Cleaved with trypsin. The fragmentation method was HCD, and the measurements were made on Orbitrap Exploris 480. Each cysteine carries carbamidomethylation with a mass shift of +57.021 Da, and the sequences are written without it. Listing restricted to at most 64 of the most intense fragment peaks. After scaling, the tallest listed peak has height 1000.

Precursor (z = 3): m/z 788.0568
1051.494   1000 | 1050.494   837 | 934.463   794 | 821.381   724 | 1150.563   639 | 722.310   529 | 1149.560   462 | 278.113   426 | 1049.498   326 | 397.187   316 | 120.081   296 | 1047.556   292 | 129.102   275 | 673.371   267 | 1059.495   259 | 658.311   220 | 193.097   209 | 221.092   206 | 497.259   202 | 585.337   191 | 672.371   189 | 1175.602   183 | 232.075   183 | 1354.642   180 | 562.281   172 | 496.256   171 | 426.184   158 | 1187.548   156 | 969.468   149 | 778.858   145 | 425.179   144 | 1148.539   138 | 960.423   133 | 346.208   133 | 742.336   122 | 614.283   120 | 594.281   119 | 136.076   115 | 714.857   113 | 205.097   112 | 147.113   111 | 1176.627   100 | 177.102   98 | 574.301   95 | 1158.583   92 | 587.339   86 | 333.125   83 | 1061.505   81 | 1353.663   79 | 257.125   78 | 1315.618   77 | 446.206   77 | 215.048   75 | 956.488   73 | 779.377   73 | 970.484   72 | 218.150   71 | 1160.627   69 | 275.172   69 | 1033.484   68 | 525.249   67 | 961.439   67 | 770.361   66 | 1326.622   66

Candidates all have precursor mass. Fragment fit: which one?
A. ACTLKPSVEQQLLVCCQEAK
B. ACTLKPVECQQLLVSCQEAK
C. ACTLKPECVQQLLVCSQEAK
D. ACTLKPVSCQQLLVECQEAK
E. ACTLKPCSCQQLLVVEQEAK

Answer: C

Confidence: very strong, 98%
Assignments: 129.10 (y_1-18) | 147.11 (y_1) | 218.15 (y_2) | 232.08 (b_2) | 333.13 (b_3) | 446.21 (b_4) | 562.28 (y_5) | 574.30 (b_5) | 594.28 (b_10(2+)) | 658.31 (b_11(2+)) | 714.86 (b_12(2+)) | 722.31 (y_6) | 821.38 (y_7) | 934.46 (y_8) | 960.42 (b_8) | 1047.56 (y_9) | 1059.50 (b_9) | 1158.58 (y_10-17) | 1175.60 (y_10) | 1187.55 (b_10) | 1315.62 (b_11)